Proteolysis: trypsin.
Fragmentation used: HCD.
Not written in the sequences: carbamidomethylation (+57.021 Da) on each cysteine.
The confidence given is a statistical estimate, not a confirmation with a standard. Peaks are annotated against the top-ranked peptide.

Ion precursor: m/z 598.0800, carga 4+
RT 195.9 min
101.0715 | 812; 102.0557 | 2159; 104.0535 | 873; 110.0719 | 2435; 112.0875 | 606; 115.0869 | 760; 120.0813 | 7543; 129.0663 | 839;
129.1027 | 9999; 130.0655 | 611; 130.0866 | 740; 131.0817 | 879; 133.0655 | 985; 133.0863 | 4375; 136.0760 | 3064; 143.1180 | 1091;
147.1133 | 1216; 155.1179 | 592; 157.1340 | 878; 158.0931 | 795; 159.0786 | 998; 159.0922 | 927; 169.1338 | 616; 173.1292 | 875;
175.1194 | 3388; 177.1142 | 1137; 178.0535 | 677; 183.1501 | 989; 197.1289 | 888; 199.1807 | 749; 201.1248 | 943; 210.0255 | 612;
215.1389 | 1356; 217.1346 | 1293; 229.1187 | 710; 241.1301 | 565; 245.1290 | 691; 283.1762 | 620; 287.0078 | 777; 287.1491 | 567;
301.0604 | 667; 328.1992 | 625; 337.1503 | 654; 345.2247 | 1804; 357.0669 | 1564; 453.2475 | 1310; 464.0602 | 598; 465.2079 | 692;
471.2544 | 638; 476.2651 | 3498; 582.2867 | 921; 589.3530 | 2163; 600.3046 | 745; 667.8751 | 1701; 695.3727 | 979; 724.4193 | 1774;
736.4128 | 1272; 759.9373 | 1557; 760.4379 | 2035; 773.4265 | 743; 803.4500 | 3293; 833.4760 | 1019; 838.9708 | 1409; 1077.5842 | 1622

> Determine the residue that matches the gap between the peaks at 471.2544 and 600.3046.
Gap: 129.0502 | Match: glutamate (E) | Residue mass: 129.0426

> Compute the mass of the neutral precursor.
Result 2388.291 Da; calc: (m/z − 1.00728) × 4.

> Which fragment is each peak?
y(1) = 175.1194; y(3) = 345.2247; y(4) = 476.2651; y(5) = 589.3530; y(6) = 736.4128; y(7) = 833.4760; y(9) = 1077.5842; y(11)^2+ = 667.8751; y(12)^2+ = 724.4193; y(13)^2+ = 759.9373; y(14)^2+ = 803.4500; y(15)^2+ = 838.9708; b(4) = 471.2544; b(5) = 600.3046; y(1)-NH3 = 158.0931; y(3)-NH3 = 328.1992; b(4)-H2O = 453.2475; b(5)-H2O = 582.2867; b(6)-H2O = 695.3727; a(1) = 102.0557; internal-AS-CO = 131.0817; internal-AS = 159.0786; internal-IT-H2O = 197.1289; internal-VE-CO = 201.1248; internal-IT = 215.1389; internal-PF-CO = 217.1346; internal-VE = 229.1187; internal-PF = 245.1290; immonium M = 104.0535; immonium R-NH3 = 112.0875; immonium F = 120.0813; y(13)^2+ 13C = 760.4379

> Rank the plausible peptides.
ENKVEIASAITRPFPFLMGLR
Reliability: high, 99%
Other candidates: n/a

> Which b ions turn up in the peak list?
b4 and b5.

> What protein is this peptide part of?
Nuclear body protein SP140 (SP140, Q13342), residues 48 to 68.

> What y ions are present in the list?
y1, y3, y4, y5, y6, y7, y9, y11, y12, y13, y14 and y15.